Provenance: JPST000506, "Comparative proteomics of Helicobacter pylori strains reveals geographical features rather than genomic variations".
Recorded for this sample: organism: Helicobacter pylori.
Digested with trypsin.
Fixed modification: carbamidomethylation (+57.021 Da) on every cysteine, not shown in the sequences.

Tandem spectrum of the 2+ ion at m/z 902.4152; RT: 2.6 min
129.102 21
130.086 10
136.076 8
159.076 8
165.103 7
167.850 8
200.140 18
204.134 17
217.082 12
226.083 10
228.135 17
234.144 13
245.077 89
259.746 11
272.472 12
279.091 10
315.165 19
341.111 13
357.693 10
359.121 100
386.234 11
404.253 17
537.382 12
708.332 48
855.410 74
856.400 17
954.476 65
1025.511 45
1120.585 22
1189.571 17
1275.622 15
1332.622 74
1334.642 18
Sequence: DENLGSYAVFCNSLSK
Estimated probability: 99%
Elemental formula: C77H118N20O28S; Precursor mass error: +0.7 ppm; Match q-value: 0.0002; Order taken from the database: D1-E2, S6-Y7, C11-L14, S15-K16
Peak identities: y1-H2O 129.102; y1-NH3 130.086; Y immonium 136.076; internal NL-CO 200.140; a2 217.082; internal NL 228.135; y2 234.144; b2 245.077; internal NSL 315.165; b3-H2O 341.111; b3 359.121; y6 708.332; y7 855.410; y7+i 856.400; y8 954.476; y9 1025.511; y11 1275.622; y12 1332.622